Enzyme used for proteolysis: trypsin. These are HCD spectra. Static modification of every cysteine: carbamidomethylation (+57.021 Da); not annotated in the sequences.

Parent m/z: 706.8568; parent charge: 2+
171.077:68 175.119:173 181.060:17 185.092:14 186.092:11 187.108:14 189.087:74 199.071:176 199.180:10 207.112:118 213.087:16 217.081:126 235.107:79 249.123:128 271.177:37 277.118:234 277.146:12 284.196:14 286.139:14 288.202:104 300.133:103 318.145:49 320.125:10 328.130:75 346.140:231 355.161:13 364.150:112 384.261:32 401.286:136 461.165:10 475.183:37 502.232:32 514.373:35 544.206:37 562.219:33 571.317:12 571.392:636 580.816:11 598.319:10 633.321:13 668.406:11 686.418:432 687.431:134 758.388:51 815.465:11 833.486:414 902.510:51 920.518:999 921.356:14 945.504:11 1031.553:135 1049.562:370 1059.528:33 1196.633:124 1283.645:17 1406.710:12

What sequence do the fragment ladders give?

For the precursor at m/z 706.8568 in charge state 2+, the neutral mass is 1411.699 Da.

Starting from water plus a proton (19.018), the y series reads from the C-terminus:
y1 175.119: +156.101 = R
y2 288.202: +113.083 = L/I
y3 401.286: +113.084 = L/I
y4 514.373: +113.087 = L/I
y5 571.392: +57.019 = G
y6 686.418: +115.026 = D
y7 833.486: +147.068 = F
y8 920.518: +87.032 = S
y9 1049.562: +129.044 = E
y10 1196.633: +147.071 = F
MH+ minus the last y ion: 216.07 = a gap that may be D + T, or E + S (this step gives no order)

b ladder, starting at 1.007 for a proton, read from the N-terminus:
b2 217.081: +216.074 = a gap that may be D + T, or E + S (this step gives no order)
b3 364.150: +147.069 = F

What the steps support is [216.074]FESFDGLLLR; they leave the rest open. L stands for leucine or isoleucine, which have the same mass.

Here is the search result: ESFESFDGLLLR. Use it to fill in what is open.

216.074 Da is ES, whose residues add up to 216.075.
Its calculated mass is 1411.698 Da, and the precursor gives 1411.699.

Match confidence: 99%
Peaks accounted for: y8 = 920.518, y5 = 571.392, y6 = 686.418, y7 = 833.486, y9 = 1049.562, internal-FE = 277.118, b3-H2O = 346.140, b2-H2O = 199.071, y1 = 175.119, y3 = 401.286, y9-H2O = 1031.553, internal-FE-CO = 249.123, b2 = 217.081, y10 = 1196.633, internal-SF-CO = 207.112, b3 = 364.150, y2 = 288.202, internal-SF = 235.107, a2 = 189.087, y8-H2O = 902.510, y2-NH3 = 271.177, b4-H2O = 475.183, y4 = 514.373, b5-H2O = 562.219, y3-NH3 = 384.261, internal-GLL = 284.196, internal-DGL = 286.139, y6-H2O = 668.406, internal-FDG = 320.125